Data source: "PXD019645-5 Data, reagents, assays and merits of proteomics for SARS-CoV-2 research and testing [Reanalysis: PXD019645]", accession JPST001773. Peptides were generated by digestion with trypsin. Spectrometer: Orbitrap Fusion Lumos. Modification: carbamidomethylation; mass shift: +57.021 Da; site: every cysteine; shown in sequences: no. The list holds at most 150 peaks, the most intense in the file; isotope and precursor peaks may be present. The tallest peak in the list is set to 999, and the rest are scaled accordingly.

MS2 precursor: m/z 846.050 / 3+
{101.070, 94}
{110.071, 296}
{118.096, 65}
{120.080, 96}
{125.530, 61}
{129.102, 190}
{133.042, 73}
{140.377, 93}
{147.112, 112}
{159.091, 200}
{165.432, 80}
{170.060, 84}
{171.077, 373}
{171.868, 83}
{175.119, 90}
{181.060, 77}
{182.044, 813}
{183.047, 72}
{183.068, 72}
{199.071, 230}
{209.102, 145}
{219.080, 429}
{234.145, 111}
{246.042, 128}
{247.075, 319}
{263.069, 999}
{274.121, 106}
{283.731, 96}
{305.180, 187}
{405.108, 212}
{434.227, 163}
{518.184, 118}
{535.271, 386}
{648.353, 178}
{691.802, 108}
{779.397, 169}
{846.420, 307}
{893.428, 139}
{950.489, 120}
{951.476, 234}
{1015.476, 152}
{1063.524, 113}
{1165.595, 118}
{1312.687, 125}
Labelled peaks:
  147.112 y1 +K
  234.145 y2 +S
  305.180 y3 +A
  434.227 y4 +E
  535.271 y5 +T
  648.353 y6 +L
  779.397 y7 +M
  893.428 y8 +N
  263.069 b2 +DM(+15.99)
  129.102 y1-H2O
  209.102 y4-NH3 2+
  199.071 b2-CH4SO
  405.108 CED internal
  101.070 Imm-Q
  110.071 Imm-H
  133.042 Imm-C(cam)
Match: DM(+15.99)LCEDLAHATEQLNMLTEASK
Assignment confidence: probable
Theoretical neutral mass: 2535.1291 Da
Bonds covered: 9 of 21
Order not fixed by the main ion series: D1-M2, L3-L14